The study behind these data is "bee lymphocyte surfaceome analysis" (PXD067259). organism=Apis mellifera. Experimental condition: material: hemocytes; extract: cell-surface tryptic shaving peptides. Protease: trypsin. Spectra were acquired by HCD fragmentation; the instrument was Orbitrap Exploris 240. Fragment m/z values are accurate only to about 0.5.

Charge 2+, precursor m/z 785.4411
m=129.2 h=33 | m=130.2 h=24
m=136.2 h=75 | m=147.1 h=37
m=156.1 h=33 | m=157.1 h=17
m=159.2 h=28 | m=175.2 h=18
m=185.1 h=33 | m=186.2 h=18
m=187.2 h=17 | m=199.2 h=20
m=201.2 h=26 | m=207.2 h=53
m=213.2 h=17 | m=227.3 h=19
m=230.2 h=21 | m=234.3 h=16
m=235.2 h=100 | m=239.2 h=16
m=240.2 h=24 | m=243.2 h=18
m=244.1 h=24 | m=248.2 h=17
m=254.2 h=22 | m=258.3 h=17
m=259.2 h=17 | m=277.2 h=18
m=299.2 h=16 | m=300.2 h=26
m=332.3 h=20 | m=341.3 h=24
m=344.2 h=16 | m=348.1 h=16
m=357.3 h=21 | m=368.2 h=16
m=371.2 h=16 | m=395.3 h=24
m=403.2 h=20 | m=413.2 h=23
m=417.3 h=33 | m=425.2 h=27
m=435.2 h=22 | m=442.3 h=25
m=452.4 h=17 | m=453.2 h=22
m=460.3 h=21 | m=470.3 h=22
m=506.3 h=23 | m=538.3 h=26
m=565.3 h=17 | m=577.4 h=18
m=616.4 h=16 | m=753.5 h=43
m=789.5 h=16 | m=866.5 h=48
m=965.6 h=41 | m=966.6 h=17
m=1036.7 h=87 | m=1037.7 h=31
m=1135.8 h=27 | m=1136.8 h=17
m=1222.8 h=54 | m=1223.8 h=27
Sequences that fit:
  YALSVAVIHRPDTK (99%)
Elemental formula: C71H116N20O20
Intensity explained: 48%
Protein: Hexamerin 70b (Hex70b, Q6J4Q1)
Protein positions: 140-153
Taxon: Apis mellifera
Termini: one end was not made by the enzyme
Order taken from the database: Y1-A2, P11-D12
Labelled peaks: y1 at 147.1; y2 at 248.2; y4 at 460.3; y5 at 616.4; y6 at 753.5; y7 at 866.5; y8 at 965.6; y9 at 1036.7; y10 at 1135.8; y11 at 1222.8; b2 at 235.2; b3 at 348.1; b4 at 435.2; y1-H2O at 129.2; y2-H2O at 230.2; y4-H2O at 442.3; b4-H2O at 417.3; a2 at 207.2; a5 at 506.3; a6 at 577.4; y8 isotope at 966.6; y9 isotope at 1037.7; y10 isotope at 1136.8; y11 isotope at 1223.8